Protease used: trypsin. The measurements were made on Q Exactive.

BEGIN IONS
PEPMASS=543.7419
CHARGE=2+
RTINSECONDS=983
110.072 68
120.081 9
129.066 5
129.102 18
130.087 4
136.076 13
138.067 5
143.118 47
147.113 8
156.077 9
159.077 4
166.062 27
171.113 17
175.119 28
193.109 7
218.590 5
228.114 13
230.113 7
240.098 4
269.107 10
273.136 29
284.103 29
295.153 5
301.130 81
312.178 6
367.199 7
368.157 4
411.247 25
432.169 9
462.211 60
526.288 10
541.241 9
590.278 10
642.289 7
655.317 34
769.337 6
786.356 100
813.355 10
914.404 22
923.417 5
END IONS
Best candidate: YHMEDVHR
Confidence: high
Could also be: nothing close
Mods: none | Chemical formula: C46H67N15O14S | Explained intensity: 61% | Cleavages seen: 6 of 7 | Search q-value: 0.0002 | Precursor neutral mass: 1085.469 Da | Order not fixed by the main ion series: E4-D5
Peak annotations: 175.119 (y1); 312.178 (y2); 411.247 (y3); 655.317 (y5); 786.356 (y6); 923.417 (y7); 462.211 (y7^2); 301.130 (b2); 432.169 (b3); 295.153 (y2-17); 769.337 (y6-17); 273.136 (a2); 269.107 (int(HM)); 110.072 (imm. H); 136.076 (imm. Y)